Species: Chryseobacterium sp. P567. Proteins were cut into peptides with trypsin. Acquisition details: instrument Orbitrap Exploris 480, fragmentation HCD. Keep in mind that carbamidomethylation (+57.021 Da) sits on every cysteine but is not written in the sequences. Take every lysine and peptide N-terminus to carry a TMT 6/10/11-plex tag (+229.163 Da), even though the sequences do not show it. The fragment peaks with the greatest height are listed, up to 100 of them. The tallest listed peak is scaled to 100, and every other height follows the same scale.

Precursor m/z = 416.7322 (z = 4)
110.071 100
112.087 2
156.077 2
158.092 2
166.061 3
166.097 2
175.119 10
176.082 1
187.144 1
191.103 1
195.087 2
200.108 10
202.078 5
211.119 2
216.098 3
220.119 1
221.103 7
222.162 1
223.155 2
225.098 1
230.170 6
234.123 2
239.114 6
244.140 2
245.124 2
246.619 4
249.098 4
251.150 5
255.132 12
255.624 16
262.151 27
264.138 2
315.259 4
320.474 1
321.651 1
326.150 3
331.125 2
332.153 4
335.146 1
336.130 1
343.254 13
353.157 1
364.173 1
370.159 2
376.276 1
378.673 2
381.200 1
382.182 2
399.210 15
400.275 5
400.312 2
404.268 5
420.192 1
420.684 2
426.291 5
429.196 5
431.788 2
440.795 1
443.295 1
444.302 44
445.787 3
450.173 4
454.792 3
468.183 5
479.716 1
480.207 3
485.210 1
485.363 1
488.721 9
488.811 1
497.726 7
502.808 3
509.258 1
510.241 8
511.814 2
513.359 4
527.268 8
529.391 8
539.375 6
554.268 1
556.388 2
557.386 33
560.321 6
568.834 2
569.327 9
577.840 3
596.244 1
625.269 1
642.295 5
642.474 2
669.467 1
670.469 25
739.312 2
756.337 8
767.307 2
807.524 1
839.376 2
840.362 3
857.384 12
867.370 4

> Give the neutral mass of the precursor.
By the relation M = (m/z − 1.00728) × 4, M is 1662.900 Da.

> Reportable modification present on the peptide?
None to report.

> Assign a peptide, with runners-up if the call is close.
1. LTILHTNDQHSR (99%)

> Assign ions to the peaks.
- 110.071: imm H
- 112.087: imm R-NH3
- 158.092: y1-NH3
- 175.119: y1
- 191.103: y3-H2O²⁺
- 200.108: y3²⁺
- 211.119: int(HT-CO)
- 216.098: int(TN)
- 221.103: int(HT-H2O)
- 223.155: int(LH-CO)
- 225.098: int(HS)
- 230.170: intact tag
- 239.114: int(HT)
- 244.140: y2-H2O
- 245.124: y2-NH3
- 251.150: int(LH)
- 255.132: y4-H2O²⁺
- 255.624: y4-NH3²⁺
- 262.151: y2
- 264.138: y4²⁺
- 315.259: a1
- 321.651: y5²⁺
- 331.125: int(TND)
- 332.153: y8³⁺
- 335.146: int(HTN-H2O)
- 343.254: b1
- 353.157: int(HTN)
- 370.159: y6-NH3²⁺
- 378.673: y6²⁺
- 381.200: y3-H2O
- 382.182: y3-NH3
- 399.210: y3
- 404.268: b5²⁺
- 420.192: y7-H2O²⁺
- 420.684: y7-NH3²⁺
- 426.291: b2-H2O
- 429.196: y7²⁺
- 444.302: b2
- 445.787: b6-H2O²⁺
- 454.792: b6²⁺
- 468.183: int(HTND)
- 488.721: y8-H2O²⁺
- 497.726: y8²⁺
- 502.808: b7-H2O²⁺
- 509.258: y4-H2O
- 510.241: y4-NH3
- 511.814: b7²⁺
- 527.268: y4
- 529.391: a3
- 539.375: b3-H2O
- 554.268: y9²⁺
- 557.386: b3
- 560.321: b8-H2O²⁺
- 569.327: b8²⁺
- 625.269: y5-NH3
- 642.295: y5
- 642.474: a4
- 670.469: b4
- 739.312: y6-NH3
- 756.337: y6
- 807.524: b5
- 839.376: y7-H2O
- 840.362: y7-NH3
- 857.384: y7